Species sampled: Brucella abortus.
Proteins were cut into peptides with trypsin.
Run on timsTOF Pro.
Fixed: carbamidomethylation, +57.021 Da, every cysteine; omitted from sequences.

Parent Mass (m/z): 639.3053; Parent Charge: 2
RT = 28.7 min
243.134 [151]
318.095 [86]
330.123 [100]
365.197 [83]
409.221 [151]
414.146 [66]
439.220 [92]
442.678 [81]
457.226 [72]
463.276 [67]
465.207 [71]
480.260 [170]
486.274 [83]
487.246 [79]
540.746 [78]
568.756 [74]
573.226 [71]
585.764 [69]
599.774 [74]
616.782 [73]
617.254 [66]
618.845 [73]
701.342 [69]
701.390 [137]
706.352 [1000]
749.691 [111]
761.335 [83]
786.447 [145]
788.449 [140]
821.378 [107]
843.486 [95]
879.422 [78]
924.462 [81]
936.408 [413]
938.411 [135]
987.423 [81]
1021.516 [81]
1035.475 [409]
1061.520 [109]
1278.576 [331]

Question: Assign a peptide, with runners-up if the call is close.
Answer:
#1 EIVDDPEASFR [very high]

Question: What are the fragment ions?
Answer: 243.134: b(2); 409.221: y(3); 439.220: b(4)-H2O; 457.226: b(4); 480.260: y(4); 706.352: y(6); 821.378: y(7); 936.408: y(8); 938.411: b(9)-H2O; 1035.475: y(9)

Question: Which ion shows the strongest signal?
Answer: The peak at m/z 706.352 is assigned to y(6), which represents the last 6 residues (PEASFR), charge 1+.

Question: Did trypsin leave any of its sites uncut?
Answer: Missed cleavages: none.